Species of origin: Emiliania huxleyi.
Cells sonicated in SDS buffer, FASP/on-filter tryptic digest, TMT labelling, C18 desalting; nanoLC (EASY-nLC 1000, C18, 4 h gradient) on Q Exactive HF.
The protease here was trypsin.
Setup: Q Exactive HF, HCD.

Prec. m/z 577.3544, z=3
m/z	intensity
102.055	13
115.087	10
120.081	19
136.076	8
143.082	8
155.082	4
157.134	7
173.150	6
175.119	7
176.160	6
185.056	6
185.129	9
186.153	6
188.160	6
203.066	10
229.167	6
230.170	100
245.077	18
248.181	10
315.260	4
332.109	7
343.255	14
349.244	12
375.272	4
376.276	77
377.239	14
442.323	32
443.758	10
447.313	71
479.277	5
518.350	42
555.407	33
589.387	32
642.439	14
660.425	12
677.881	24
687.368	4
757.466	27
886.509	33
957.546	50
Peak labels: 102.06 [imm. E], 115.09 [internal-AA-CO], 143.08 [internal-AA], 157.13 [internal-AL-CO], 185.06 [internal-SD-H2O], 185.13 [internal-AL], 203.07 [internal-SD], 230.17 [tag ion], 245.08 [internal-DE], 315.26 [a1], 332.11 [internal-SDE], 343.26 [b1], 376.28 [y1], 442.32 [b2], 447.31 [y2], 518.35 [y3], 555.41 [b3], 589.39 [y4], 642.44 [b4], 660.43 [y5], 757.47 [b5], 886.51 [b6], 957.55 [b7]
Proposed peptides:
1. [+229.1629]-LVISDEALAAAAK[+229.1629], 99%
Chemical formula: C72[13C]8H138N16[15N]2O23 | Backbone bonds with an ion: 12 of 12 | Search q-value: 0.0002 | Neutral mass: 1729.041 Da